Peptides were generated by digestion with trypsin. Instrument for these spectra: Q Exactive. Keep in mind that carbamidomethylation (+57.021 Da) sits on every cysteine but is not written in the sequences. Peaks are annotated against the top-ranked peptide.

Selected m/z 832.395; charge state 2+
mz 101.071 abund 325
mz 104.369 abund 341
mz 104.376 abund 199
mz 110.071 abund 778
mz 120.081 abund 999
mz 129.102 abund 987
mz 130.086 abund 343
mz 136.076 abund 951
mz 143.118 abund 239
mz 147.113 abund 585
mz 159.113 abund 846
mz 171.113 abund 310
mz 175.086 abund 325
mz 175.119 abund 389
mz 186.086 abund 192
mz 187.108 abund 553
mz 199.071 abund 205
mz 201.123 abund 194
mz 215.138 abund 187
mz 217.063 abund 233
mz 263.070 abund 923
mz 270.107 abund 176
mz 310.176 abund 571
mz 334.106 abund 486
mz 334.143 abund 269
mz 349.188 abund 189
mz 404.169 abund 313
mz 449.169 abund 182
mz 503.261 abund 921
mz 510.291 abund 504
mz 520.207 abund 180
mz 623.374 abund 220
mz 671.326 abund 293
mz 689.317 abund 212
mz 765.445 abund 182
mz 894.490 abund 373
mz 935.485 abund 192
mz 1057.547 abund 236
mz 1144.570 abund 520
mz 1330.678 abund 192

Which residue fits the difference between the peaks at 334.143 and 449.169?
The spacing of 115.026 matches aspartate (D), whose residue mass is 115.027.

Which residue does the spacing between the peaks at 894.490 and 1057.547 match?
They sit 163.057 apart, and that matches tyrosine (Y) (residue mass 163.063).

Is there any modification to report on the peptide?
Reportable modification: yes; oxidation on M3.

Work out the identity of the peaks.
y1 +K: 147.113
y2 +Y: 310.176
y4 +TV: 510.291
y5 +L: 623.374
y7 +AA: 765.445
y8 +E: 894.490
y9 +Y: 1057.547
y10 +S: 1144.570
b2 +SV: 187.108
b3 +M[+15.9949]: 334.143
b4 +D: 449.169
b5 +A: 520.207
y1-H2O: 129.102
y1-NH3: 130.086
a2: 159.113
int(TV): 201.123
int(LT): 215.138
int(M[+15.9949]D): 263.070
int(M[+15.9949]DA): 334.106
imm. Y: 136.076

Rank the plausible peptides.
{"SVM[+15.9949]DASYEAALTVYK": 0.99}